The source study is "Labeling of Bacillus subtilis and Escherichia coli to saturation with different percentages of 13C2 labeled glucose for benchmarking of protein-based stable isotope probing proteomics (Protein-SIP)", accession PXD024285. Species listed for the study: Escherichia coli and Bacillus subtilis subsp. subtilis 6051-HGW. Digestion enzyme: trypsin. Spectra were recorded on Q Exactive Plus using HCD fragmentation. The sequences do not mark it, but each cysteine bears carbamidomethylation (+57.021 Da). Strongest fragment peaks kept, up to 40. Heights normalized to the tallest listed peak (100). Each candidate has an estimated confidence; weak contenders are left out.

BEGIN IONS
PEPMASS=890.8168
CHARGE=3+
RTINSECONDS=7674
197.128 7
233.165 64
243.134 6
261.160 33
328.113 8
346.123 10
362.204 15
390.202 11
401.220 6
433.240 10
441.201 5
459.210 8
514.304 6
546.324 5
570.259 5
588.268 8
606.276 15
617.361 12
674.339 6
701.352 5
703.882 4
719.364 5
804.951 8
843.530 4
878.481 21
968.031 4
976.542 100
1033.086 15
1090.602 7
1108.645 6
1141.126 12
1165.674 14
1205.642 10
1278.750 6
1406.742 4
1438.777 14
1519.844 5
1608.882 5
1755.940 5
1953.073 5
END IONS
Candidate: FLETDIPVFGICLGHQLLALASGAK
Chance of being right: 99%
Also possible: none close
Modifications: only the fixed ones
Elemental formula: C123H196N30O34S
Theoretical neutral mass: 2669.4251 Da
Precursor mass error: +1.3 ppm
Source protein: Carbamoyl phosphate synthase small chain (carA, P0A6F2)
Position in protein: 258-282
Species: Escherichia coli
Neutral mass: 2669.429 Da
Marked peaks: 362.204 (y4); 433.240 (y5); 546.324 (y6); 617.361 (y7); 843.530 (y9); 1108.645 (y11); 1165.674 (y12); 1278.750 (y13); 1438.777 (y14); 1608.882 (y16); 804.951 (y16^2); 1755.940 (y17); 878.481 (y17^2); 976.542 (y19^2); 1033.086 (y20^2); 1090.602 (y21^2); 1141.126 (y22^2); 1205.642 (y23^2); 261.160 (b2); 390.202 (b3); 606.276 (b5); 719.364 (b6); 968.031 (y19-NH3^2); 588.268 (b5-H2O); 701.352 (b6-H2O); 233.165 (a2); 197.128 (internal PV); 243.134 (internal LE); 328.113 (internal ETD-H2O); 346.123 (internal ETD); 401.220 (internal PVFG); 459.210 (internal LETD); 514.304 (internal PVFGI)